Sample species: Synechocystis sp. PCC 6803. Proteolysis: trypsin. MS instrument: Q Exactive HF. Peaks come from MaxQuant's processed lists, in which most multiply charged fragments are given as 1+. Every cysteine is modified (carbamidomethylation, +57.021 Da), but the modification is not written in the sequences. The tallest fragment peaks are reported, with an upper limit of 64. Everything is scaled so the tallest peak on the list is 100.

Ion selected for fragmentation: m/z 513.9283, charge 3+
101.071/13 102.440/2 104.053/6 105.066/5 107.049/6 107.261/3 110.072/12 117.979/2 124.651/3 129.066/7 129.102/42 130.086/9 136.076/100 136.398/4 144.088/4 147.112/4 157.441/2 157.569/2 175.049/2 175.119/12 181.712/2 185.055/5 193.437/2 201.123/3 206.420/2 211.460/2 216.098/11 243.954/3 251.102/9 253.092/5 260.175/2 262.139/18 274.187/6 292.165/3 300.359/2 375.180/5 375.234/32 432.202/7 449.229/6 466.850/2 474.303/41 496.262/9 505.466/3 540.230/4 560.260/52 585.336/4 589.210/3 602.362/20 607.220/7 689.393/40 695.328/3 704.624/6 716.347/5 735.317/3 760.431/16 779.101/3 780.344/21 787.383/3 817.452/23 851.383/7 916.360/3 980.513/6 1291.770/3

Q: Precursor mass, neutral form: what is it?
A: First m/z − 1.00728, then × 3: 1538.763 Da.

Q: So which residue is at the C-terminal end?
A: Residue: arginine (R).

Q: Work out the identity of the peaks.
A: 175.119 y1 +R; 274.187 y2 +V; 375.234 y3 +T; 474.303 y4 +V; 602.362 y5 +Q; 689.393 y6 +S; 760.431 y7 +A; 817.452 y8 +G; 980.513 y9 +Y; 375.180 b3 +RM[Oxidation]A; 432.202 b4 +G; 560.260 b5 +Q; 780.344 b7 +YG; 851.383 b8 +A; 585.336 y5-NH3; 496.262 b5-CH4SO; 716.347 b7-CH4SO; 787.383 b8-CH4SO; 129.066 internal AG; 201.123 internal VT; 216.098 internal SQ; 101.071 Imm-Q; 104.053 Imm-M; 136.076 Imm-Y

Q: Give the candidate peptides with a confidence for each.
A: RM[Oxidation]AGQYGASQVTVR 0.99